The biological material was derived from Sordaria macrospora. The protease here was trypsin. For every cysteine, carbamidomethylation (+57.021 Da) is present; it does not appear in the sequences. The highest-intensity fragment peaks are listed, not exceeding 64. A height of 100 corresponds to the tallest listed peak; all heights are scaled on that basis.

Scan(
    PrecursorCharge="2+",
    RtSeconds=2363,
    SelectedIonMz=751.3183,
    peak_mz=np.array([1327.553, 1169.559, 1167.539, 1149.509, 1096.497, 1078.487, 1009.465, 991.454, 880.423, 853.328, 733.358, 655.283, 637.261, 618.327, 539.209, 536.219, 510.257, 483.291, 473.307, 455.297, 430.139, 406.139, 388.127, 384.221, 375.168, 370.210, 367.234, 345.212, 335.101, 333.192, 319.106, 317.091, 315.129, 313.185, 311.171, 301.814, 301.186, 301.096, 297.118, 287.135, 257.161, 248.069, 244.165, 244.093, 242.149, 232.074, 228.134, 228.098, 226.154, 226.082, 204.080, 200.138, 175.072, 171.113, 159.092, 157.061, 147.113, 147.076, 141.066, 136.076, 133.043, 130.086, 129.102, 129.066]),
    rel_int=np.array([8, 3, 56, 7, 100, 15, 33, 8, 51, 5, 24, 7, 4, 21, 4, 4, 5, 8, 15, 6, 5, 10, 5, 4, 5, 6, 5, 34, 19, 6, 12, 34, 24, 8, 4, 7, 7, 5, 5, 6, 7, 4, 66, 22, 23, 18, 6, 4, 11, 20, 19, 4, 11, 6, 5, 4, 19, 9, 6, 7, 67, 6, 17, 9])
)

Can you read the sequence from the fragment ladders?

In neutral form, the 2+ precursor at m/z 751.3183 has a mass of 1500.622 Da.

y ions in order from the C-terminus, measured from water plus a proton (19.018):
y1 147.113: +128.095 = K
y2 244.165: +97.052 = P
y3 345.212: +101.047 = T
y5 618.327: +273.115 = possibly C(+57.02) + L/I, or S + W
y6 733.358: +115.031 = D
y7 880.423: +147.065 = F
y8 1009.465: +129.042 = E
y9 1096.497: +87.032 = S
y10 1167.539: +71.042 = A
y11 1327.553: +160.014 = C(+57.02)
From the final y ion to the whole peptide (MH+): 174.08 = possibly S + S

b ions: N-terminus first, starting mass one proton (1.007):
b2 175.072: +174.065 = possibly S + S
b3 335.101: +160.029 = C(+57.02)
b4 406.139: +71.038 = A

So far the sequence reads <174.065>CASEFD<273.115>TPK, with masses in place of the unread parts.

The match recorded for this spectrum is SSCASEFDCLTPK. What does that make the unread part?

SS weighs 174.064, for the gap of 174.065.
C(cam)L weighs 273.115, for the gap of 273.115.
The peptide's calculated mass is 1500.622 Da.

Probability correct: 99%
Ion assignments: y1 147.113, y2 244.165, y3 345.212, y5 618.327, y6 733.358, y7 880.423, y8 1009.465, y9 1096.497, y10 1167.539, y11 1327.553, b2 175.072, b3 335.101, b4 406.139, y1-18 129.102, y1-17 130.086, y2-18 226.154, y8-18 991.454, y9-18 1078.487, y11-18^2 655.283, b2-18 157.061, b3-18 317.091, b4-18 388.127, a2 147.076, int. CA-28 204.080, int. CA 232.074, int. SC 248.069, int. SCA-18 301.096, int. SCA 319.106, int. CLT 375.168, int. FDCL 536.219, imm(C(cam)) 133.043